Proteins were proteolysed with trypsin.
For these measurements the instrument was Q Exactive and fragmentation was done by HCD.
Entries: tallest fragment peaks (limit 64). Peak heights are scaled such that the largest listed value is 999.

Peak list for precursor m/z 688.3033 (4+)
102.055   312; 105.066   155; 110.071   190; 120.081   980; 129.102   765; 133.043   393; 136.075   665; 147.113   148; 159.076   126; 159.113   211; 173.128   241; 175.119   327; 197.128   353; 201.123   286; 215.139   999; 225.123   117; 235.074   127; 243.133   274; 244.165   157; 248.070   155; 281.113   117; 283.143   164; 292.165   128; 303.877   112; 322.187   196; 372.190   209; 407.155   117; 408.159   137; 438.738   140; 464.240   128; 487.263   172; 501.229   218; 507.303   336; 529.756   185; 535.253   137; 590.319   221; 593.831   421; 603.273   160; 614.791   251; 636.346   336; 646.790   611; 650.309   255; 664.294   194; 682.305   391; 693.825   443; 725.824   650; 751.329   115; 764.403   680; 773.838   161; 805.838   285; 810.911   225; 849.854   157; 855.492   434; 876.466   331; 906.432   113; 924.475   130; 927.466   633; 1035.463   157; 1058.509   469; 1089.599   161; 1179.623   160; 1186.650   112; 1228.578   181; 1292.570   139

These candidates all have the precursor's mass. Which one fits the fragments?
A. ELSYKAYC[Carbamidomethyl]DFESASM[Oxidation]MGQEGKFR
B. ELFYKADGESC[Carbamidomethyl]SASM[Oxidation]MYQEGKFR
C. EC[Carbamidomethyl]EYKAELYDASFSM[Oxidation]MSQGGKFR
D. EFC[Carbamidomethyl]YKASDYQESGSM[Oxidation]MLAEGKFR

Option B, ELFYKADGESC[Carbamidomethyl]SASM[Oxidation]MYQEGKFR. Matched b and y ions per candidate: 6 for A, 16 for B, 3 for C and 4 for D.

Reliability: 0.98
Ions assigned:
* 175.119 = y1
* 322.187 = y2
* 507.303 = y4
* 636.346 = y5
* 764.403 = y6
* 927.466 = y7
* 464.240 = y7^2
* 1058.509 = y8
* 529.756 = y8^2
* 603.273 = y9^2
* 1292.570 = y10
* 646.790 = y10^2
* 682.305 = y11^2
* 725.824 = y12^2
* 805.838 = y13^2
* 243.133 = b2
* 1228.578 = y10-CH4SO
* 614.791 = y10-CH4SO^2
* 650.309 = y11-CH4SO^2
* 693.825 = y12-CH4SO^2
* 773.838 = y13-CH4SO^2
* 225.123 = b2-H2O
* 372.190 = b3-H2O
* 535.253 = b4-H2O
* 906.432 = b8-H2O
* 102.055 = a1
* 215.139 = a2
* 159.076 = internal SA
* 235.074 = internal SM[Oxidation]
* 248.070 = internal SC[Carbamidomethyl]
* 292.165 = internal YK
* 120.081 = imm F
* 133.043 = imm C(cam)
* 136.075 = imm Y